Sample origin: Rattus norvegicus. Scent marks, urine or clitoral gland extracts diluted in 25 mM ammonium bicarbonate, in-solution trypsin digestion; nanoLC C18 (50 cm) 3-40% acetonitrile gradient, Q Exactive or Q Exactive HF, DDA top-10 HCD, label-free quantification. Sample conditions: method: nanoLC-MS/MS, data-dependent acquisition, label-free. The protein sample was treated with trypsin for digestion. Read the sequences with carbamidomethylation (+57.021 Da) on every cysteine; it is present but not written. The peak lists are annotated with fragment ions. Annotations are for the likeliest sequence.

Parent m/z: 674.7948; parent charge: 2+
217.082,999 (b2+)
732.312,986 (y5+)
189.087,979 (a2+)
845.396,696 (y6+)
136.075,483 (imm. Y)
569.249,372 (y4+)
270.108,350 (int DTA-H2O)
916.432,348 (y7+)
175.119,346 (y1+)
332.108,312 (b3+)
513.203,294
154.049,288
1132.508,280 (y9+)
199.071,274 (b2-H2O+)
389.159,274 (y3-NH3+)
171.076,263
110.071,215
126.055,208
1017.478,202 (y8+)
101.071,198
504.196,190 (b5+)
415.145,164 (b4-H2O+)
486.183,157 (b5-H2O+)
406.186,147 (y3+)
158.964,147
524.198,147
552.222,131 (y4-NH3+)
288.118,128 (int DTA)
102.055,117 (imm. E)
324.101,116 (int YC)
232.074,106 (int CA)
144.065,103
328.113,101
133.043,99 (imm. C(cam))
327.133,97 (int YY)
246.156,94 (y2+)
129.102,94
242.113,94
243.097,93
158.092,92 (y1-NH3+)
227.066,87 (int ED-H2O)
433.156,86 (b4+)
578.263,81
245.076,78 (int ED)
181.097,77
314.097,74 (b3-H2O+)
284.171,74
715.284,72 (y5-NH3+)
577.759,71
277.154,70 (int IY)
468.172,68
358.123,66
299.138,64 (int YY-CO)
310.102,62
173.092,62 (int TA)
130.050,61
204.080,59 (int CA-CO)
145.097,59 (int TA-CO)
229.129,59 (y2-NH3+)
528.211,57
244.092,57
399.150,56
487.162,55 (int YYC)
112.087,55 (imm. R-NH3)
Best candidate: SEDTAIYYCAR (prob. 90%) or SEDTALYYCAR (prob. 10%)
The I/L forms fit the peaks equally well.
PTMs: only the fixed ones; Elemental formula: C57H85N15O21S; Intensity explained: 76%; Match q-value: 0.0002; Precursor neutral mass: 1347.575 Da; Stretches of unproven order: S1-E2